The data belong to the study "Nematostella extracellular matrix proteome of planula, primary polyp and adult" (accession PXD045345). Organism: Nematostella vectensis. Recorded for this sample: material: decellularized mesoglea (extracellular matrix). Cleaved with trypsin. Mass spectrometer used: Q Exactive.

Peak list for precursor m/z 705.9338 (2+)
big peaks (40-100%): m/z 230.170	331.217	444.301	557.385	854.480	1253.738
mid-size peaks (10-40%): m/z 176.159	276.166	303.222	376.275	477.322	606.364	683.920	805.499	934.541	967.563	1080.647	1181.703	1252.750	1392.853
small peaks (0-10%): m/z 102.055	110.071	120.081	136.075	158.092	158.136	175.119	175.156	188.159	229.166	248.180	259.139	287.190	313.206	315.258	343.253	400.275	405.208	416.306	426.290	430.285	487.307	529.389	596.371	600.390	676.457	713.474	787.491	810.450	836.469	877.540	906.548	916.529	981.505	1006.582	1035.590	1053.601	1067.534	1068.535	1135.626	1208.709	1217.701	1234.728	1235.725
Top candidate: (+229.16)-TLIFTETK(+229.16) (prob. 99%)
Mods: a TMT 6/10/11-plex tag on the N-terminus and a TMT 6/10/11-plex tag on K8
Bonds covered: 6 of 7
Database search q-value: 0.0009
Protein's organism: Nematostella vectensis
Precursor neutral mass: 1409.853 Da
Peak identities:
y1	376.28
y2	477.32
y3	606.36
y5	854.48
y6	967.56
y7	1080.65
b1	331.22
b2	444.30
b3	557.39
b5	805.50
b6	934.54
b7	1035.59
y5-H2O	836.47
b2-H2O	426.29
b5-H2O	787.49
b6-H2O	916.53
a1	303.22
a2	416.31
a3	529.39
a6	906.55
E immonium	102.06
F immonium	120.08
cleaved tag	230.17